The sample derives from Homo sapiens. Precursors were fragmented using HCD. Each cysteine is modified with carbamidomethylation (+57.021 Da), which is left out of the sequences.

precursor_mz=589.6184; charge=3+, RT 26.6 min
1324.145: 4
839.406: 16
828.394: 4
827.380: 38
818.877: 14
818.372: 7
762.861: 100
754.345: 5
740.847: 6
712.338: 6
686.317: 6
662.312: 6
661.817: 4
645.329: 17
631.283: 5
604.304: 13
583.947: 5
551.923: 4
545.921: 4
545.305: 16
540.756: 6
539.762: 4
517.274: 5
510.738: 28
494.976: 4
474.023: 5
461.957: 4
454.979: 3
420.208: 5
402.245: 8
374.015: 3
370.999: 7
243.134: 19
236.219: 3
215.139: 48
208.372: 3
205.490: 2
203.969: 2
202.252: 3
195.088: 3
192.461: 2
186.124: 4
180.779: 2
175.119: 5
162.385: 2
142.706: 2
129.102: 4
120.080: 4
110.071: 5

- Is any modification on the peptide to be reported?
  Yes, this peptide has deamidation on N12.

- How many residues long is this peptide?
  Its length is 15 residues.

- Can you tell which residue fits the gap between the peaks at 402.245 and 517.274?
  gap=115.029; residue=asparagine (N) with deamidation; residue mass=115.027

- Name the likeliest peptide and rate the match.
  {"LETTDRPDGHQN[Deamidated]NLR": "95%"}

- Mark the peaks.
  110.07  imm H
175.12  y1
195.09  int(GH)
215.14  a2
243.13  b2
402.25  y3
420.21  y7++
517.27  y4
551.92  y14+++
583.95  precursor-NH3+++
604.30  y10++
645.33  y5
661.82  y11++
712.34  y12++
754.35  y13-NH3++
762.86  y13++
818.37  y14-H2O++
818.88  y14-NH3++
827.38  y14++
839.41  y7